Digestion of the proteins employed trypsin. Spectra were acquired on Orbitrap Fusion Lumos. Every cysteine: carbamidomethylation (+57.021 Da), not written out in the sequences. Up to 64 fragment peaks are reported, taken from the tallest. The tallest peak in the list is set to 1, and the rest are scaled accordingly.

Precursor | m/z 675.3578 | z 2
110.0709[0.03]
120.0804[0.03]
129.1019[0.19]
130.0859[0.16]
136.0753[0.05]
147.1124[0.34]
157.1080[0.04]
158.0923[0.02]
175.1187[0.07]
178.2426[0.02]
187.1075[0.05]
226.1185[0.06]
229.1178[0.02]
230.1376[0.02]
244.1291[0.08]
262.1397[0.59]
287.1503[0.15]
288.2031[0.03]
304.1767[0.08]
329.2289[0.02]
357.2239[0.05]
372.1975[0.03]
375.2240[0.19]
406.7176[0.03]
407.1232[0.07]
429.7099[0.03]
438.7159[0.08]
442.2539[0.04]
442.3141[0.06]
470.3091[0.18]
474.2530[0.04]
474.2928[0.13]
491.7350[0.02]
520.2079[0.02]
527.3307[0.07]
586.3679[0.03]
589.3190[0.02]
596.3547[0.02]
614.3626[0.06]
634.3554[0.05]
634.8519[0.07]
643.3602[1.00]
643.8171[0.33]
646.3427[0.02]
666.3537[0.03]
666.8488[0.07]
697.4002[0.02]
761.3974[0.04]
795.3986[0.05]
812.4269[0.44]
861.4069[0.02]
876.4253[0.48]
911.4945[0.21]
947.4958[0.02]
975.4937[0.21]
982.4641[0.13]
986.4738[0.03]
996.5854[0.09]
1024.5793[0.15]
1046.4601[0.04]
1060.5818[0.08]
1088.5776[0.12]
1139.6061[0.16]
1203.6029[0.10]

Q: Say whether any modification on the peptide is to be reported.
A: The answer is yes: oxidation on M7.

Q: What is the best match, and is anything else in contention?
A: RTVIGSM[Oxidation]DVIDK
ID confidence: very strong

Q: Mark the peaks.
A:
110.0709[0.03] n/a
120.0804[0.03] n/a
129.1019[0.19] y(1)-18
130.0859[0.16] y(1)-17
136.0753[0.05] n/a
147.1124[0.34] y(1)
157.1080[0.04] n/a
158.0923[0.02] n/a
175.1187[0.07] n/a
178.2426[0.02] n/a
187.1075[0.05] n/a
226.1185[0.06] n/a
229.1178[0.02] int. ID
230.1376[0.02] n/a
244.1291[0.08] y(2)-18
262.1397[0.59] y(2)
287.1503[0.15] n/a
288.2031[0.03] n/a
304.1767[0.08] n/a
329.2289[0.02] a(3)
357.2239[0.05] b(3)
372.1975[0.03] b(7)-18^2+
375.2240[0.19] y(3)
406.7176[0.03] n/a
407.1232[0.07] int. GSM[Oxidation]D
429.7099[0.03] b(8)-18^2+
438.7159[0.08] b(8)^2+
442.2539[0.04] n/a
442.3141[0.06] a(4)
470.3091[0.18] b(4)
474.2530[0.04] n/a
474.2928[0.13] y(4)
491.7350[0.02] n/a
520.2079[0.02] n/a
527.3307[0.07] b(5)
586.3679[0.03] a(6)
589.3190[0.02] y(5)
596.3547[0.02] b(6)-18
614.3626[0.06] b(6)
634.3554[0.05] n/a
634.8519[0.07] n/a
643.3602[1.00] parent-64^2+
643.8171[0.33] n/a
646.3427[0.02] n/a
666.3537[0.03] parent-18^2+
666.8488[0.07] parent-17^2+
697.4002[0.02] b(7)-64
761.3974[0.04] b(7)
795.3986[0.05] n/a
812.4269[0.44] b(8)-64
861.4069[0.02] n/a
876.4253[0.48] b(8)
911.4945[0.21] b(9)-64
947.4958[0.02] a(9)
975.4937[0.21] b(9)
982.4641[0.13] n/a
986.4738[0.03] n/a
996.5854[0.09] n/a
1024.5793[0.15] b(10)-64
1046.4601[0.04] n/a
1060.5818[0.08] a(10)
1088.5776[0.12] b(10)
1139.6061[0.16] b(11)-64
1203.6029[0.10] b(11)

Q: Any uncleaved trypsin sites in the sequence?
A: Uncut after R1; total 1.